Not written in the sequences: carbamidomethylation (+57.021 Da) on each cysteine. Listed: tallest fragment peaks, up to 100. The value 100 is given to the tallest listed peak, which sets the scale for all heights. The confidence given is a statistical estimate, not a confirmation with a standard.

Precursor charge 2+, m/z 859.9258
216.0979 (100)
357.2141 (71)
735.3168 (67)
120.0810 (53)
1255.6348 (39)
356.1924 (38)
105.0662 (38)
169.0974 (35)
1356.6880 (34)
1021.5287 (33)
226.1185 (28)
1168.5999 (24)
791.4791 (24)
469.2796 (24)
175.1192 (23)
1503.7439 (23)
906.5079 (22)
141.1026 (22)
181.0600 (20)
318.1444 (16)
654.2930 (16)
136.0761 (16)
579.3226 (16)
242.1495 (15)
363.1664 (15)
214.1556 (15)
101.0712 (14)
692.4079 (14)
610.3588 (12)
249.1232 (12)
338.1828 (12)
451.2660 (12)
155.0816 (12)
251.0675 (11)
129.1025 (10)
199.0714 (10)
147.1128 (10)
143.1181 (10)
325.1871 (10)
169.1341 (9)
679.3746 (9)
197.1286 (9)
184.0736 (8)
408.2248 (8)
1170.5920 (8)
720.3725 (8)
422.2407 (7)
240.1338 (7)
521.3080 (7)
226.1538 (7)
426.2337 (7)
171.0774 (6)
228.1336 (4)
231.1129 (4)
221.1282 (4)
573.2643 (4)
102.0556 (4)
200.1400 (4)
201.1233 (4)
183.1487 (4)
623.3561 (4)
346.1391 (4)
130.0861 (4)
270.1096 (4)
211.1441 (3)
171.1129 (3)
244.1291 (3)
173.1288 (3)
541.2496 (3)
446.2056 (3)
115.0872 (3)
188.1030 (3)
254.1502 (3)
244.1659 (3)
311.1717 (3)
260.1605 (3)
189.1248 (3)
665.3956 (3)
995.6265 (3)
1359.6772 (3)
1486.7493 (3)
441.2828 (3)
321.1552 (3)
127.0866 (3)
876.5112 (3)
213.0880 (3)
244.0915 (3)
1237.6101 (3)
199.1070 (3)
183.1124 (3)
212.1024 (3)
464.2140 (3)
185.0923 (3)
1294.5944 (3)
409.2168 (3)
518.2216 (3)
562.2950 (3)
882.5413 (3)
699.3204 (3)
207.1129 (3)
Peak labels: {"y1": 175.12, "y2": 338.18, "y3": 451.27, "y4": 579.32, "y5": 692.41, "y6": 791.48, "y7": 906.51, "y8": 1021.53, "y9": 1168.60, "y10": 1255.63, "y11": 1356.69, "y12": 1503.74, "b2": 216.10, "b3": 363.17, "b4": 464.21, "y2-17": 321.16, "y4-17": 562.30, "y10-18": 1237.61, "b2-17": 199.07, "b3-17": 346.14, "b4-18": 446.21, "a2": 188.10, "int. LQ-28": 214.16, "int. FT-28": 221.13, "int. FT-18": 231.11, "int. LQ": 242.15, "int. FT": 249.12, "imm(Q)": 101.07, "imm(F)": 120.08, "imm(Y)": 136.08}
ID: SQFTSFDDVLQLYR
Certainty: near certain
Modified residues: none
Elemental formula: C78H115N19O25
Monoisotopic mass: 1717.8312 Da
Bonds covered: 12 of 13
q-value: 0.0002
Precursor neutral mass: 1717.837 Da
Residues the ladder does not order: S1-Q2

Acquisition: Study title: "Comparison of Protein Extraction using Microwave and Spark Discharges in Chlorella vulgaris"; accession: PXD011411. The sample is from Chlorella vulgaris. Protein cleavage by trypsin. Instrument: Q Exactive, HCD.